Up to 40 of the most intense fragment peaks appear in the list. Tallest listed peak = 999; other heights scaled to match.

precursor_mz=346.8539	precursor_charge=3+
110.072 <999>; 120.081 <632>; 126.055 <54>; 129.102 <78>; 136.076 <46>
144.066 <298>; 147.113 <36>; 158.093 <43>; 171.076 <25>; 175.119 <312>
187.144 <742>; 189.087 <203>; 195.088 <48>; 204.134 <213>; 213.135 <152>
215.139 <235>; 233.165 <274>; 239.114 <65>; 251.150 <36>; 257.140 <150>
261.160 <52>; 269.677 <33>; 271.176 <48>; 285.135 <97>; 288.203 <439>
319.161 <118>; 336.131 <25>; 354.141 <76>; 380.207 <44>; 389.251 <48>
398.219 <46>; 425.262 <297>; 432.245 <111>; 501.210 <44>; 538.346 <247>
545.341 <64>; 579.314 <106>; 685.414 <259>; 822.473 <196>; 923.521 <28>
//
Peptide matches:
1) DTHFLHLR (firm, 99%)
Calculated monoisotopic mass: 1037.5407 Da
Explained intensity: 64%
Protein: Netrin receptor UNC5B (Unc5b, Q8K1S3)
Measured neutral mass: 1037.540 Da
Peaks accounted for: [(110.07, "Imm-H"), (120.08, "Imm-F"), (158.09, "y1-17"), (175.12, "y1"), (189.09, "a2"), (213.14, "y3^2"), (239.11, "internal-TH"), (251.15, "internal-LH"), (257.14, "internal-HF-28"), (261.16, "y4-17^2"), (269.68, "y4^2"), (271.18, "y2-17"), (285.14, "internal-HF"), (288.20, "y2"), (336.13, "b3-18"), (354.14, "b3"), (398.22, "internal-HFL"), (425.26, "y3"), (501.21, "b4"), (538.35, "y4"), (685.41, "y5"), (822.47, "y6"), (923.52, "y7")]

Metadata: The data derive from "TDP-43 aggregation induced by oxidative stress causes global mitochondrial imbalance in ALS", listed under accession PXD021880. Derived from Mus musculus. Proteins were cut into peptides with trypsin. The data come from Q Exactive HF. Fragment m/z values are singly charged equivalents where a charge could be assigned, and as recorded otherwise.